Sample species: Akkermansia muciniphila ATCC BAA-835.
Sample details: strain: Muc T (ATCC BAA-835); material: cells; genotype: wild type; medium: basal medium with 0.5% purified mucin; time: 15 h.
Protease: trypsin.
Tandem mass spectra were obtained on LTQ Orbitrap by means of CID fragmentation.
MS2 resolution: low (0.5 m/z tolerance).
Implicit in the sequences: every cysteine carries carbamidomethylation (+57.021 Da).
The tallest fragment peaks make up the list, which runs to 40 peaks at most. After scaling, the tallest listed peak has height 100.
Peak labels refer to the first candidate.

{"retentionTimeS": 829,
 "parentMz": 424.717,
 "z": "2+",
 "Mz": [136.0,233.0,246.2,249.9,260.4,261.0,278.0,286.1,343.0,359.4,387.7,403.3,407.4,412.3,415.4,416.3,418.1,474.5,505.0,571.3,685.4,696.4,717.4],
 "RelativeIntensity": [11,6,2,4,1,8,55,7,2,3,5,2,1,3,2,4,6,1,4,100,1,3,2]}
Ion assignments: 246.2 -> y2 | 359.4 -> y3 | 571.3 -> y5 | 278.0 -> b2 | 261.0 -> b2-NH3
First choice: YNPDLAR, probability 0.99
Mods: none; Matched intensity: 72%; Bonds covered: 3 of 6; Source protein: Pyruvate flavodoxin/ferredoxin oxidoreductase domain protein (Amuc_0799, B2UQ98); Location: 1117-1123; Organism: Akkermansia muciniphila; Order not shown by the fragments: Y1-N2, P3-D4, A6-R7